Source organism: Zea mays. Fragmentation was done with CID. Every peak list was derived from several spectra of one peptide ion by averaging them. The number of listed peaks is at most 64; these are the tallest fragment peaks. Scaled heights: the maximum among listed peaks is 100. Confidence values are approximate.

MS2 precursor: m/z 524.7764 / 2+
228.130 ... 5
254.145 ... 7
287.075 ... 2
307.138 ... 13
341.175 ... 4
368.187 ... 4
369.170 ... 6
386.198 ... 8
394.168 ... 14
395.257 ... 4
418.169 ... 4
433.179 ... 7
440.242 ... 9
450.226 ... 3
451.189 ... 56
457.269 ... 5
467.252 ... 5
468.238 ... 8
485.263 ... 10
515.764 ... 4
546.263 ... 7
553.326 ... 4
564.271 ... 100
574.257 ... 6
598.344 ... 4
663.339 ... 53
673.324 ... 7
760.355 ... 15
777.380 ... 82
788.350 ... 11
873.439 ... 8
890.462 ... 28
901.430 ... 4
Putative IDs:
  GTLNVLGSC(+57.02)K (very high, 99%)
Elemental formula: C43H77N13O15S
Theoretical neutral mass: 1047.5383 Da
Order not fixed by the main ion series: G1-T2, C9-K10
Fragment annotation:
307.138 → y2
394.168 → y3
451.189 → y4
564.271 → y5
663.339 → y6
777.380 → y7
890.462 → y8
386.198 → b4
485.263 → b5
598.344 → b6
433.179 → y4-H2O
546.263 → y5-H2O
760.355 → y7-NH3
873.439 → y8-NH3
254.145 → b3-H2O
368.187 → b4-H2O
369.170 → b4-NH3
467.252 → b5-H2O
468.238 → b5-NH3
457.269 → a5
515.764 → prec-H2O^2+
228.130 → internal LN
418.169 → internal LGSC(+57.02)